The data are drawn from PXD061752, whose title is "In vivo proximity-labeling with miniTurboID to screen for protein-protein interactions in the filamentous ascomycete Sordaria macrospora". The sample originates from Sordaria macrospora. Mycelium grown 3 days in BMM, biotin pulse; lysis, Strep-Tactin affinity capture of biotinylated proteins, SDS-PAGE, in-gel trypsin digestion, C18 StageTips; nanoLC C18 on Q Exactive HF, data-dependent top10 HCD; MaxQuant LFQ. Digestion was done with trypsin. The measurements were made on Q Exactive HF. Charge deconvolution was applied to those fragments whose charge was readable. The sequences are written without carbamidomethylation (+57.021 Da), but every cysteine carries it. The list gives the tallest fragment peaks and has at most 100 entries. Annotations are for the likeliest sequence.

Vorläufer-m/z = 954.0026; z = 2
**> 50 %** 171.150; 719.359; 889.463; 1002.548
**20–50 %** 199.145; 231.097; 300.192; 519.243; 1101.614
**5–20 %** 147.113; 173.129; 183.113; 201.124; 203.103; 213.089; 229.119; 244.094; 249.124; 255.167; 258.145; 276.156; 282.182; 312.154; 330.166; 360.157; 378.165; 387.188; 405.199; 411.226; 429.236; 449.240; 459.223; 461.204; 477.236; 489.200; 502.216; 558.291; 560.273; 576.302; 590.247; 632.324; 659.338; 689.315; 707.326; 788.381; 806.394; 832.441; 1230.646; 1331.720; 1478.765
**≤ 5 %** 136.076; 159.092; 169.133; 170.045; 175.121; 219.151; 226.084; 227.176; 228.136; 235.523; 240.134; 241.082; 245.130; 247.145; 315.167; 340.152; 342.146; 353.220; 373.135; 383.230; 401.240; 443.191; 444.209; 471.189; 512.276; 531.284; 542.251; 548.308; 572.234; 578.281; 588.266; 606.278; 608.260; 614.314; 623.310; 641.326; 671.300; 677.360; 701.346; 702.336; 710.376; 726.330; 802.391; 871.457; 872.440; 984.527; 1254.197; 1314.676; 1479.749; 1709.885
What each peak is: y1 (147.113); y2 (276.156); y3 (405.199); y4 (519.243); y5 (632.324); y6 (719.359); y7 (832.441); y8 (889.463); y9 (1002.548); y10 (1101.614); y13 (1478.765); b2 (199.145); b3 (300.192); b4 (429.236); b5 (576.302); b7 (806.394); y2-H2O (258.145); y3-H2O (387.188); y4-NH3 (502.216); y5-H2O (614.314); y6-H2O (701.346); y6-NH3 (702.336); y8-H2O (871.457); y8-NH3 (872.440); y12-NH3 (1314.676); b3-H2O (282.182); b4-H2O (411.226); b5-H2O (558.291); b6-H2O (659.338); b7-H2O (788.381); a2 (171.150); a4 (401.240); a5 (548.308); int. VT-CO (173.129); int. VT-H2O (183.113); int. VT (201.124); int. TE-CO (203.103); int. TE-H2O (213.089); int. NE-H2O (226.084); int. LN (228.136); int. EV (229.119); int. TE (231.097); int. NE (244.094); int. FT (249.124); int. VTE-H2O (312.154); int. SLN (315.167); int. VTE (330.166); int. TEF-H2O (360.157); int. NEE (373.135); int. TEF (378.165); int. SLNE (444.209); int. VTEF (477.236)
Peptide call: VVTEFTEVLGLSLNEEK 99%
Calculated mass: 1905.9935 Da
Matched intensity: 83%
Bonds covered: 14 of 16
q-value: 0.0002
From protein: Reverse transcriptase domain-containing protein (SMACR_06591, A0A8S8ZYK5)
Residues: 541-557
Organism: Sordaria macrospora